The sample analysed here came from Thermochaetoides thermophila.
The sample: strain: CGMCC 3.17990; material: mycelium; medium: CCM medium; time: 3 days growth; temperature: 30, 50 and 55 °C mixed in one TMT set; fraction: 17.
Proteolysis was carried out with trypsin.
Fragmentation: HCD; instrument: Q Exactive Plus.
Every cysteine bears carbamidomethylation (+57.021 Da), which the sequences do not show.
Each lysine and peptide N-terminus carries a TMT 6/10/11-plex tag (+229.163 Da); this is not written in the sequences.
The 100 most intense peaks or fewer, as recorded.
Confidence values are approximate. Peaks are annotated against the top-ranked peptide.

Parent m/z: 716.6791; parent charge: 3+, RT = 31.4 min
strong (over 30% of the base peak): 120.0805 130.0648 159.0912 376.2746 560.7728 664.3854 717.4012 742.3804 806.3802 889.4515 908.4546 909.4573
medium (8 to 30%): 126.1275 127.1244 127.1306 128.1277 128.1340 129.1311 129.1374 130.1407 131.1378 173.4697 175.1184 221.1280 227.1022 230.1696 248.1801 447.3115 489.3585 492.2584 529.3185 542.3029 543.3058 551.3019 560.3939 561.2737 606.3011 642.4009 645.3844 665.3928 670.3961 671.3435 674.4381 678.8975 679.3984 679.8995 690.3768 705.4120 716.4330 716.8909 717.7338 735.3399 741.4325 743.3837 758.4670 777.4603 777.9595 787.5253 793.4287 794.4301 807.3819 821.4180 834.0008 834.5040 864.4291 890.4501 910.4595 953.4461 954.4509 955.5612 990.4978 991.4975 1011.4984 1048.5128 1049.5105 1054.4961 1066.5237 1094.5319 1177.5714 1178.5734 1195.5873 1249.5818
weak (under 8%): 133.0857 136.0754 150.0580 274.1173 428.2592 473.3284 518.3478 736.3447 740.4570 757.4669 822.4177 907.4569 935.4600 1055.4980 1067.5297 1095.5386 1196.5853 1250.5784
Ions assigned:
ion	m/z
immonium F	120.0805
tag reporter	126.1275
tag reporter	127.1244
tag reporter	127.1306
tag reporter	128.1277
tag reporter	128.1340
tag reporter	129.1311
tag reporter	129.1374
tag reporter	130.1407
tag reporter	131.1378
immonium Y	136.0754
immonium W	159.0912
y1	175.1184
whole tag	230.1696
y4-CH4SO	428.2592
y4	492.2584
y5-CH4SO	542.3029
b3	551.3019
y5	606.3011
b4	664.3854
b4 isotope	665.3928
y6-CH4SO	671.3435
y6	735.3399
y6 isotope	736.3447
y7-CH4SO	742.3804
y7-CH4SO isotope	743.3837
b5	793.4287
b5 isotope	794.4301
y7	806.3802
y7 isotope	807.3819
y8-CH4SO	889.4515
y8-CH4SO isotope	890.4501
b6	908.4546
b6 isotope	909.4573
b6 2nd isotope	910.4595
y8	953.4461
y8 isotope	954.4509
y9-CH4SO	990.4978
y9-CH4SO isotope	991.4975
y9	1054.4961
y9 isotope	1055.4980
b7	1094.5319
b7 isotope	1095.5386
b8-H2O	1177.5714
b8-H2O isotope	1178.5734
b8	1195.5873
b8 isotope	1196.5853
Assignment: TYGLEDWTFAENGLM[+15.9949]R (almost certain)
Chemical formula: C93[13C]4H143N22[15N]O30S; Calculated mass: 2147.0196 Da; Matched intensity: 56%; Cleavages seen: 11 of 15; From protein: DUF1348-domain-containing protein (CTHT_0014350, G0S1P6); Protein positions: 104-119; Observed mass: 2147.015 Da
Further peaks fit a co-eluting peptide: ANQFMGGNAELLNALK, 3+, precursor 717.07. Ions: y1 376.2746, y2 489.3585, b3 543.3058, y3 560.3939, y4 674.4381, b4 690.3768, y5 787.5253, b5 821.4180, b7 935.4600, b10 1249.5818